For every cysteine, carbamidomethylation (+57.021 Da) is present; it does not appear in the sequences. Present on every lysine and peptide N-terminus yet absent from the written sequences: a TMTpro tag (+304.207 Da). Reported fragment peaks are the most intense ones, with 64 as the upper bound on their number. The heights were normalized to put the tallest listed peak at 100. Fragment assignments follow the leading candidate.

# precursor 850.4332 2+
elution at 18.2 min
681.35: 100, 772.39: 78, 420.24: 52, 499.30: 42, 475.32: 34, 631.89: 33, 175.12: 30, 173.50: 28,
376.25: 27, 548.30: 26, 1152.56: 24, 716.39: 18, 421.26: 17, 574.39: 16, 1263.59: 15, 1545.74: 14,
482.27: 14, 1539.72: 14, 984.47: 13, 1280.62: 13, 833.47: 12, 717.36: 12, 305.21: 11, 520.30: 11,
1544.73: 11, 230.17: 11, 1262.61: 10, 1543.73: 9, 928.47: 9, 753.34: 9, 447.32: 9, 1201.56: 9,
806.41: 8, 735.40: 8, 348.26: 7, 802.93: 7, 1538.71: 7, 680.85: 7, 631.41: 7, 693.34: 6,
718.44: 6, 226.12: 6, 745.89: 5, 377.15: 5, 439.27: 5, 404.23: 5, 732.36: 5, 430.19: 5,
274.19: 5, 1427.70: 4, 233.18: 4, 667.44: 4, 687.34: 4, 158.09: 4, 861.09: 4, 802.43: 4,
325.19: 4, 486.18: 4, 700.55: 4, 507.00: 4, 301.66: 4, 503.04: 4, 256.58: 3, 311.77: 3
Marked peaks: 175.12 -> y1, 274.19 -> y2, 499.30 -> y4, 772.39 -> y7, 984.47 -> y9, 1152.56 -> y11, 1280.62 -> y12, 420.24 -> b1, 548.30 -> b2, 716.39 -> b4, 928.47 -> b6, 1201.56 -> b9, 158.09 -> y1-NH3, 482.27 -> y4-NH3, 1262.61 -> y12-H2O, 1263.59 -> y12-NH3, 520.30 -> a2, 226.12 -> QP internal, 325.19 -> PQV internal, 486.18 -> PDGSE internal, 305.21 -> cleaved tag
Candidates, best first:
#1 DQPAPDGSEPQVR (firm, 99%)
Mods: only the fixed ones | Molecular formula: C65[13C]7H115N19[15N]2O26 | Mass error: +1.2 ppm | Intensity explained: 45% | Backbone bonds with an ion: 7 of 12 | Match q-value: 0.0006 | Source protein: Diphthine methyltransferase (Dph7, D4A1S8) | Species: Rattus norvegicus | Neutral mass: 1698.852 Da | Stretches of unproven order: P3-A4, P5-D6, G7-E9, P10-Q11

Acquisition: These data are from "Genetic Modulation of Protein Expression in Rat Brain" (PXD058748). The sample was taken from Rattus norvegicus. Experimental condition: material: whole brain. The proteins underwent trypsin digestion. Acquisition: HCD on Orbitrap Fusion.